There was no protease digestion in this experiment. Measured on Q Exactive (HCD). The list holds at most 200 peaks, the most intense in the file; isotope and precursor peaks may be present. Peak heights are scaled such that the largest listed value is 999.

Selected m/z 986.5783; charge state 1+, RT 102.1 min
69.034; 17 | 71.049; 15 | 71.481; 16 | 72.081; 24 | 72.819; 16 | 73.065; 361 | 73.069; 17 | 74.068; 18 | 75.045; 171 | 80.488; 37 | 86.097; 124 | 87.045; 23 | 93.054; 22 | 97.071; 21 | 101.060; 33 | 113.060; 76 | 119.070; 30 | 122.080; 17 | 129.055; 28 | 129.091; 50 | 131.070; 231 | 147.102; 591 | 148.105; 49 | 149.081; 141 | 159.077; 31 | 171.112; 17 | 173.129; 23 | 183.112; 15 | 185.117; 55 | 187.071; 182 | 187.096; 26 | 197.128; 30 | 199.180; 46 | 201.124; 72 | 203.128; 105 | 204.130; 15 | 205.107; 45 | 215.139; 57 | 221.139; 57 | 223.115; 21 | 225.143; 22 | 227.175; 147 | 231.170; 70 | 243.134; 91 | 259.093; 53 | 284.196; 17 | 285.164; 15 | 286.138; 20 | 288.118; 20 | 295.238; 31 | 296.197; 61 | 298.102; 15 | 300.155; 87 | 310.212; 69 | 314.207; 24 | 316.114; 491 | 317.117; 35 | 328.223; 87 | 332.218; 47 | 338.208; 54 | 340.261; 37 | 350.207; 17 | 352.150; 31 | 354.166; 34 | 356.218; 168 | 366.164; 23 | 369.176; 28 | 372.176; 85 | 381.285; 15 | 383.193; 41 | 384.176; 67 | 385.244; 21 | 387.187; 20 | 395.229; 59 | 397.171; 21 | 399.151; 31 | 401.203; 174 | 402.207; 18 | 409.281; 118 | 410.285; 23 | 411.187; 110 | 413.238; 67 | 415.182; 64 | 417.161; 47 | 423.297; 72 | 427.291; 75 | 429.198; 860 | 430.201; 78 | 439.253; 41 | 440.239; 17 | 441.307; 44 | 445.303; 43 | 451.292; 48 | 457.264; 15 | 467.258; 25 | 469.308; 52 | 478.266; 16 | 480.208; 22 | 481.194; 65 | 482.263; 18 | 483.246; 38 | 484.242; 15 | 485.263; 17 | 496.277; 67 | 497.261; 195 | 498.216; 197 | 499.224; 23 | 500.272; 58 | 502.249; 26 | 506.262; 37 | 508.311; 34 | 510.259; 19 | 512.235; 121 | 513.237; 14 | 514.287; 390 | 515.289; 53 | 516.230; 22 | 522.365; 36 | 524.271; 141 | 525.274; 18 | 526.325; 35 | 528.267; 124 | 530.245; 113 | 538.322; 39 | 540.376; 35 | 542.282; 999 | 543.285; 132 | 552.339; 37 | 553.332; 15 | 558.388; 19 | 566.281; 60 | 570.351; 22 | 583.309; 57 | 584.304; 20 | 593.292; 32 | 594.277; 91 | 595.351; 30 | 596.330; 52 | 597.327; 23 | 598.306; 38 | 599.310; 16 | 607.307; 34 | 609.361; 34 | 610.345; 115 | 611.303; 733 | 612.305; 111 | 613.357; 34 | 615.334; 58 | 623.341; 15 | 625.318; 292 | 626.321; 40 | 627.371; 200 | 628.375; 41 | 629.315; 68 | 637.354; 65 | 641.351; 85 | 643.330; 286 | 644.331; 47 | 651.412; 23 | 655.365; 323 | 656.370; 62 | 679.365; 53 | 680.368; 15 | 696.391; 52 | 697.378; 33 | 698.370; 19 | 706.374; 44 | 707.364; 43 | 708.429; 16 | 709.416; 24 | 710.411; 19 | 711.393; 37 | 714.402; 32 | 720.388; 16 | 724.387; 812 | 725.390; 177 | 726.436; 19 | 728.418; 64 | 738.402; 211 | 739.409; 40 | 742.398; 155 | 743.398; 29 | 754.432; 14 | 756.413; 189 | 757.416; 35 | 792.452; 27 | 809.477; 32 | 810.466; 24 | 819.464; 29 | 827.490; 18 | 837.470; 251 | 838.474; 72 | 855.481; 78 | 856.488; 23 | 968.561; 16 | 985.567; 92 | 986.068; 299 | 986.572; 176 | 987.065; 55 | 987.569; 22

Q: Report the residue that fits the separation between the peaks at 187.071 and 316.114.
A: Gap: 129.043 | Match: glutamate (E) | Residue mass: 129.043

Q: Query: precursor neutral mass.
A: 985.571 Da [(m/z − 1.00728) × 1].

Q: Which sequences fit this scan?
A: GEEILITVL (near certain, 99%)

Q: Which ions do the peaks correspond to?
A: {"72.081": "Imm-V", "86.097": "Imm-L/I", "159.077": "a(2)", "187.071": "b(2)", "231.170": "y(2)", "288.118": "a(3)", "310.212": "internal LIT-H2O", "314.207": "y(3)-H2O", "316.114": "b(3)", "317.117": "b(3) iso1", "328.223": "internal LIT", "332.218": "y(3)", "338.208": "internal EIL-H2O", "340.261": "internal ILI", "354.166": "internal EEI-H2O", "356.218": "internal EIL", "372.176": "internal EEI", "401.203": "a(4)", "402.207": "a(4) iso1", "411.187": "b(4)-H2O", "427.291": "y(4)-H2O", "429.198": "b(4)", "430.201": "b(4) iso1", "441.307": "internal ILIT", "445.303": "y(4)", "485.263": "internal EEIL", "514.287": "a(5)", "515.289": "a(5) iso1", "524.271": "b(5)-H2O", "525.274": "b(5)-H2O iso1", "540.376": "y(5)-H2O", "542.282": "b(5)", "543.285": "b(5) iso1", "558.388": "y(5)", "627.371": "a(6)", "628.375": "a(6) iso1", "637.354": "b(6)-H2O", "655.365": "b(6)", "656.370": "b(6) iso1", "728.418": "a(7)", "738.402": "b(7)-H2O", "739.409": "b(7)-H2O iso1", "756.413": "b(7)", "757.416": "b(7) iso1", "827.490": "a(8)", "837.470": "b(8)-H2O", "838.474": "b(8)-H2O iso1", "855.481": "b(8)", "856.488": "b(8) iso1", "968.561": "p-H2O", "986.572": "p", "987.569": "p iso1"}